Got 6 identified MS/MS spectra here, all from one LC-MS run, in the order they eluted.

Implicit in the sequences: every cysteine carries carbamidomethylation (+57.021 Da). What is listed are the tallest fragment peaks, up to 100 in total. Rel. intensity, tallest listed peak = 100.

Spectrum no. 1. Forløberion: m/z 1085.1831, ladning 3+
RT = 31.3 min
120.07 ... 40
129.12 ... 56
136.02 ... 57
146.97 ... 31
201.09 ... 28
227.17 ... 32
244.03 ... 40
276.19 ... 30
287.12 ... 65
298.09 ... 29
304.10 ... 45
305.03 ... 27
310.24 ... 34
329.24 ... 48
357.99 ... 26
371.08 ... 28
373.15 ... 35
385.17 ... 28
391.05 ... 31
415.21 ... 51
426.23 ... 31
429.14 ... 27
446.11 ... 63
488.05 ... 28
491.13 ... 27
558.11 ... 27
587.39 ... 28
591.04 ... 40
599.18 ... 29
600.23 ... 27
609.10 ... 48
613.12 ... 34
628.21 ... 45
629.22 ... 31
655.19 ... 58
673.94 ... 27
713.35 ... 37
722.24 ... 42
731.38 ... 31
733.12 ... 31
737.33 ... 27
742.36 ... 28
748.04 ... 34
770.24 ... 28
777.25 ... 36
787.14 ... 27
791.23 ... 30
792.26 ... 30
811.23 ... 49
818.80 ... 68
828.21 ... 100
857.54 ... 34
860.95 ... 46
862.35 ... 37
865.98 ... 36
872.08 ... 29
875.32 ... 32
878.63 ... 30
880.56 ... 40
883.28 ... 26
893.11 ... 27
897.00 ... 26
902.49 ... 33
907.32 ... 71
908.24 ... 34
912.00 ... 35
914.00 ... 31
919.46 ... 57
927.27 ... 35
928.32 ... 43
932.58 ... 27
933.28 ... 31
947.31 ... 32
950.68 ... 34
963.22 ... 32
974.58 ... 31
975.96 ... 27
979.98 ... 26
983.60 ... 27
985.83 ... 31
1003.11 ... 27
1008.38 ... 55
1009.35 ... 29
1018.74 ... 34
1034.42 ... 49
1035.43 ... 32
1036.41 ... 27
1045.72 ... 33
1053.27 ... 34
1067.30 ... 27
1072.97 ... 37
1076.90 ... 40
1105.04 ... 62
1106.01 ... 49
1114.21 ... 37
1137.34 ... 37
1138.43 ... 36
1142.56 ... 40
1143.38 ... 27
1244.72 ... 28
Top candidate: FRPNIYQDFQDETIADYETGQLYGLEK
Reliability: 99%
Assignments: 120.07 = imm(F) | 136.02 = imm(Y) | 146.97 = y1 | 201.09 = b3²⁺ | 276.19 = y2 or a2 | 304.10 = b2 | 371.08 = y3-H2O | 373.15 = a3 | 429.14 = y4-NH3 | 446.11 = y4 | 609.10 = y5 | 628.21 = b5 | 655.19 = b10²⁺ | 722.24 = y6 | 777.25 = b12²⁺ | 791.23 = b6 or y14-H2O²⁺ | 828.21 = b13²⁺ | 907.32 = y8 | 908.24 = y8 iso1 | 1008.38 = y9 | 1009.35 = y9 iso1 | 1034.42 = b8 | 1035.43 = b8 iso1 | 1137.34 = y10

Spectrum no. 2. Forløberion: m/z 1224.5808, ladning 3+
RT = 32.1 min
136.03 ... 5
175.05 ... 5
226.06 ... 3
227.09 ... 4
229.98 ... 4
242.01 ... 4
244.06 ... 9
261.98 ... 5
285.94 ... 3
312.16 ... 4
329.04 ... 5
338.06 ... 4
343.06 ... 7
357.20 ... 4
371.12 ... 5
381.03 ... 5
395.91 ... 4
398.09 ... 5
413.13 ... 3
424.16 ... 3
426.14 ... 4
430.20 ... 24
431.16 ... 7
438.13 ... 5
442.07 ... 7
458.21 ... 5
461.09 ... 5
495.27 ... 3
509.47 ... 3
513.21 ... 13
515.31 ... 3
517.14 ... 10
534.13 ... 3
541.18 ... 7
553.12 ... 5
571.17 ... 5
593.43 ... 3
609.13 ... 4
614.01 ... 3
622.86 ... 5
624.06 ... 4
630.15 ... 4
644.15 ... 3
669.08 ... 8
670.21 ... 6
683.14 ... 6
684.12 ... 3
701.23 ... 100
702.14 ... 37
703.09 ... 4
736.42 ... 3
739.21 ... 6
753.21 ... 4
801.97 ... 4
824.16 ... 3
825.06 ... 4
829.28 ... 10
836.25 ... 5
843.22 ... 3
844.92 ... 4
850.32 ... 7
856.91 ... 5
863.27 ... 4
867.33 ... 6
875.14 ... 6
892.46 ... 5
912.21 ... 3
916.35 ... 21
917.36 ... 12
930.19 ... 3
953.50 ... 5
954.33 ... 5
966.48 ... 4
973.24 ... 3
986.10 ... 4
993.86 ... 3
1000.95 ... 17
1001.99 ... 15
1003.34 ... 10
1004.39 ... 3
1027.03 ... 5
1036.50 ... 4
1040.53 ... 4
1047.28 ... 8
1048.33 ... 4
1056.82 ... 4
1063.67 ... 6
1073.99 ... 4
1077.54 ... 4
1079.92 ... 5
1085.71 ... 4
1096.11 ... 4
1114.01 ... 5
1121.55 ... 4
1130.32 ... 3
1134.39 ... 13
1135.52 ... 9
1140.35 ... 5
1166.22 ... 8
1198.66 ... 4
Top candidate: ESLQLSGCQPETNVQPSVNDLLQSMSQPSSPASR
Reliability: 90%
Assignments: 175.05 = y1 | 244.06 = y2-H2O | 261.98 = y2 | 413.13 = y4-NH3 | 430.20 = y4 | 431.16 = y4 iso1 | 517.14 = y5 | 571.17 = b5 | 701.23 = y7 | 702.14 = y7 iso1 | 829.28 = y8 | 916.35 = y9 | 917.36 = y9 iso1 | 1000.95 = y19²⁺ | 1003.34 = b9 | 1004.39 = b9 iso1 | 1047.28 = y10 | 1048.33 = y10 iso1 | 1134.39 = y11 | 1135.52 = y11 iso1

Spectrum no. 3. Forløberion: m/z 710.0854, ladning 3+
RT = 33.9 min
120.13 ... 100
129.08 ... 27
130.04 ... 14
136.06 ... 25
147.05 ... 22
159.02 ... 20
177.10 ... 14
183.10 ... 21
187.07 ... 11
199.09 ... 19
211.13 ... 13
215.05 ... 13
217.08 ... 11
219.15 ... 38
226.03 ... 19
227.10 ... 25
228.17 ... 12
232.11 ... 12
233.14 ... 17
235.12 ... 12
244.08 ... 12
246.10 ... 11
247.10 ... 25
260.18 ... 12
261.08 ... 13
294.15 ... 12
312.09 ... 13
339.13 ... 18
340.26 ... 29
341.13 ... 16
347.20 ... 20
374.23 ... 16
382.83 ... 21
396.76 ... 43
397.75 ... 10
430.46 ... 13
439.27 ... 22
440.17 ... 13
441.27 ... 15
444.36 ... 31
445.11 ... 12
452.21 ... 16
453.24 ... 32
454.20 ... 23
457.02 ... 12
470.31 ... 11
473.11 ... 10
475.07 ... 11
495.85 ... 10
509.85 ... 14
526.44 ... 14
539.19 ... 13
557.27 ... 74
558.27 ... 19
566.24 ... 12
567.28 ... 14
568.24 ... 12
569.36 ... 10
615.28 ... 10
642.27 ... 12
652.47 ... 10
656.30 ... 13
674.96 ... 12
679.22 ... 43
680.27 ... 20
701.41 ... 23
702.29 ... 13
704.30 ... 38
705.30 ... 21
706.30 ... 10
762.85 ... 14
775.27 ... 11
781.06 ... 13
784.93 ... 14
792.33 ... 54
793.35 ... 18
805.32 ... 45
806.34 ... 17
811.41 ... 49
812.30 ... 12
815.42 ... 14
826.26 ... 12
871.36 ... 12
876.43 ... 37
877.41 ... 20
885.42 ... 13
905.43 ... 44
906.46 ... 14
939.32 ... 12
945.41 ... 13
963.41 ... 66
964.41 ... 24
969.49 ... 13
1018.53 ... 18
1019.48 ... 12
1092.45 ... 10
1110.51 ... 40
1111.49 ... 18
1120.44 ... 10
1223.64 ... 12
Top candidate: LPKDPQILLFSATFPLTVK
Reliability: 99%
Assignments: 120.13 = imm(F) | 147.05 = y1 | 211.13 = b2 | 246.10 = y2 | 339.13 = b3 | 340.26 = b6²⁺ | 347.20 = y3 | 396.76 = b7²⁺ | 453.24 = b8²⁺ | 509.85 = b9²⁺ | 557.27 = y5 | 558.27 = y5 iso1 | 679.22 = b6 | 680.27 = b6 iso1 | 704.30 = y6 | 705.30 = y6 iso1 | 792.33 = b7 | 793.35 = b7 iso1 | 805.32 = y7 | 806.34 = y7 iso1 | 876.43 = y8 | 877.41 = y8 iso1 | 905.43 = b8 | 906.46 = b8 iso1 | 963.41 = y9 | 964.41 = y9 iso1 | 1018.53 = b9 | 1019.48 = b9 iso1 | 1110.51 = y10 | 1111.49 = y10 iso1 | 1223.64 = y11

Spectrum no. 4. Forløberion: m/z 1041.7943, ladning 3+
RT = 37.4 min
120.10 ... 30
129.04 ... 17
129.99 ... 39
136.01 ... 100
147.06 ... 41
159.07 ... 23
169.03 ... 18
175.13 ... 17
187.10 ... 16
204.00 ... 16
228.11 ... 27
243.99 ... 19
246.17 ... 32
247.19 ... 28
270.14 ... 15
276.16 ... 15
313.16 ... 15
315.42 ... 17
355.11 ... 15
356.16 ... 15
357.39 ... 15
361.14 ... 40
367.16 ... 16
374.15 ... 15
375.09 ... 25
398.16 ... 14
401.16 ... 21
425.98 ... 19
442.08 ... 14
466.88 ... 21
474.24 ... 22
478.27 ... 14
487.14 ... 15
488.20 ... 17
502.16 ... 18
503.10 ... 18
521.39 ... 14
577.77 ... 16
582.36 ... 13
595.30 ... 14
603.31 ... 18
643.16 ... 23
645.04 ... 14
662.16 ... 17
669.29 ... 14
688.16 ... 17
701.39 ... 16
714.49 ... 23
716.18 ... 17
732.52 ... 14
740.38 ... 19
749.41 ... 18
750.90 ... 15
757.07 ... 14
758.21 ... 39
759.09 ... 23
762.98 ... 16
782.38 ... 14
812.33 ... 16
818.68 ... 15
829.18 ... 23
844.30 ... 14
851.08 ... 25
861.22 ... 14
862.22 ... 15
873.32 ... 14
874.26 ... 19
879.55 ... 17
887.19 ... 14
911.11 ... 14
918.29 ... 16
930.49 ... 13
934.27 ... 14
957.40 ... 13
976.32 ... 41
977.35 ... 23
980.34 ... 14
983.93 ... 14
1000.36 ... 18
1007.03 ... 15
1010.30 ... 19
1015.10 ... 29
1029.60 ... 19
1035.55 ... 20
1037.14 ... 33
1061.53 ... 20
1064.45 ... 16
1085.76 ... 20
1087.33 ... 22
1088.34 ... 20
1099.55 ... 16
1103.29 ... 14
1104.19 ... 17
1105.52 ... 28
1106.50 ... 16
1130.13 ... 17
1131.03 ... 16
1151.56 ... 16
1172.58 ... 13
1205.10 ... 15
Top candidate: YTQPPGDLYDWYEDYLQDEEEIDVK
Reliability: 90%
Assignments: 129.04 = y1-H2O | 129.99 = y1-NH3 | 136.01 = imm(Y) | 147.06 = y1 | 159.07 = imm(W) | 228.11 = y2-H2O | 246.17 = y2 | 361.14 = y3 | 375.09 = b3-H2O | 474.24 = y4 | 603.31 = y5 | 976.32 = y8 | 977.35 = y8 iso1

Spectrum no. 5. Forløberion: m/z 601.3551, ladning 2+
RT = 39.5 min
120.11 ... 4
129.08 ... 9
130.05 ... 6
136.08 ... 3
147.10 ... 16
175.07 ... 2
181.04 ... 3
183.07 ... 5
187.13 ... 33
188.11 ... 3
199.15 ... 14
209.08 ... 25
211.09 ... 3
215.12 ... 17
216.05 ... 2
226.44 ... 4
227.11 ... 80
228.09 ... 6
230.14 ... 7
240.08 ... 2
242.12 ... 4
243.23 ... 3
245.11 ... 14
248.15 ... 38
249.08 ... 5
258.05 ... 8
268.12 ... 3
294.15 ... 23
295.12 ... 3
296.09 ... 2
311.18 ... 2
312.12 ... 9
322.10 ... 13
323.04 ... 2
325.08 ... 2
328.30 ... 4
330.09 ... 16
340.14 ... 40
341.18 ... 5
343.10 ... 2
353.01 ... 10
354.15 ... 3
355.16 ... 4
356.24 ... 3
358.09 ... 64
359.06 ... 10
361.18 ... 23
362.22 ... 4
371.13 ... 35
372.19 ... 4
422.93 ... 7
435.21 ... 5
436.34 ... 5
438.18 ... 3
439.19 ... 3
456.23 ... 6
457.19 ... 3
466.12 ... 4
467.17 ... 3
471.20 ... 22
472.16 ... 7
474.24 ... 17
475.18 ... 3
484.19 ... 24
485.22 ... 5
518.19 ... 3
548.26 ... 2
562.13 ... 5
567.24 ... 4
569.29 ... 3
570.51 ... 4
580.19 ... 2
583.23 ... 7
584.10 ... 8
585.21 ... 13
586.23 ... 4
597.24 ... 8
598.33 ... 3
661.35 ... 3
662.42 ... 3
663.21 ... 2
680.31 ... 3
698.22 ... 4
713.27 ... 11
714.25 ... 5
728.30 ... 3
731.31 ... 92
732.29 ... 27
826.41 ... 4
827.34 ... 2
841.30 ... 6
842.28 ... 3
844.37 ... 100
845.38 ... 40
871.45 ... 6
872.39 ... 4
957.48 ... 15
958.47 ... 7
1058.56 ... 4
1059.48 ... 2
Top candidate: [Acetyl]-TTLIEQLITK
Reliability: 99%
Assignments: 129.08 = y1-H2O | 147.10 = y1 | 227.11 = b2-H2O | 245.11 = b2 | 248.15 = y2 | 330.09 = a3 | 340.14 = b3-H2O | 358.09 = b3 | 359.06 = b3 iso1 | 361.18 = y3 | 362.22 = y3 iso1 | 456.23 = y4-H2O | 471.20 = b4 | 472.16 = b4 iso1 | 474.24 = y4 | 475.18 = y4 iso1 | 585.21 = y5-NH3 | 586.23 = y5-NH3 iso1 | 713.27 = y6-H2O | 728.30 = b6 | 731.31 = y6 | 732.29 = y6 iso1 | 826.41 = y7-H2O | 841.30 = b7 | 842.28 = b7 iso1 | 844.37 = y7 | 845.38 = y7 iso1 | 957.48 = y8 | 958.47 = y8 iso1 | 1058.56 = y9 | 1059.48 = y9 iso1

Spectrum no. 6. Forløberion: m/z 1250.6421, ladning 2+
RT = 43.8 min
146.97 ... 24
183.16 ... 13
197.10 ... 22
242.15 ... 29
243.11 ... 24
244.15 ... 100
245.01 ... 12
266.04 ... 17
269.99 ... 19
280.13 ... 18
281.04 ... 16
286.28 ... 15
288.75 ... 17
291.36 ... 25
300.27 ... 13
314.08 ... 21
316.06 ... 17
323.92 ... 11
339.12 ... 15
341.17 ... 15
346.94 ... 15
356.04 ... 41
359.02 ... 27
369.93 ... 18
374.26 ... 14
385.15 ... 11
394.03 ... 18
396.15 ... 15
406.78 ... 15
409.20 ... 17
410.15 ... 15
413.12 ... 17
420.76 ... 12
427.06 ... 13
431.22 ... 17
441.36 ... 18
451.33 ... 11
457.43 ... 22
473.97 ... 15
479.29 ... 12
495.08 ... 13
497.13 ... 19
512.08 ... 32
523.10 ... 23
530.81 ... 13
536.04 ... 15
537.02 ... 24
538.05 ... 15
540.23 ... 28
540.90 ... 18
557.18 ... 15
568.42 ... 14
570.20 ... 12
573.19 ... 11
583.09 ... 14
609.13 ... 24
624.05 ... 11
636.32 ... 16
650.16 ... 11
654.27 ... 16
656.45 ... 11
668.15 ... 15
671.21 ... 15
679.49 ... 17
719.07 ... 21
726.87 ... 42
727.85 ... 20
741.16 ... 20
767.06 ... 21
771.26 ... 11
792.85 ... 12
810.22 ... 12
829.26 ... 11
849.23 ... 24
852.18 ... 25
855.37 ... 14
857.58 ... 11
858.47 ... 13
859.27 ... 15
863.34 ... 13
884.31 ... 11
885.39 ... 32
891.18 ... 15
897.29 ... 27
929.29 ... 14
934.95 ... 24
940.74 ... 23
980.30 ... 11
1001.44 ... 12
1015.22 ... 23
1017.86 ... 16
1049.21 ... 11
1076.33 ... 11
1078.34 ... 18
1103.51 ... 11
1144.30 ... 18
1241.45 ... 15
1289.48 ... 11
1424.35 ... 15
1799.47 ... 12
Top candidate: LANQLLTDLVDNNFFYLFDPK
Reliability: 90%
Assignments: 146.97 = y1 | 244.15 = y2 | 341.17 = y3-H2O | 359.02 = y3 | 409.20 = b4-H2O | 427.06 = b4 | 512.08 = a5 | 523.10 = b5-NH3 | 540.23 = b5 | 636.32 = b6-NH3 | 929.29 = y7 | 1076.33 = y8 | 1241.45 = p-H2O²⁺

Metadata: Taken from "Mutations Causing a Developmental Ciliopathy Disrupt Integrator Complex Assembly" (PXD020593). The study's record names Drosophila melanogaster and Homo sapiens. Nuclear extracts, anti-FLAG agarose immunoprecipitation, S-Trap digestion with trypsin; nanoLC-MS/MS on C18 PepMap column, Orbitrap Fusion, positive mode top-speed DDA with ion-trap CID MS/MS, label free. Experimental condition: strain: S2. Proteins were cut into peptides with trypsin. Run on Orbitrap Fusion. The fragment scans are low resolution (about ±0.5 m/z).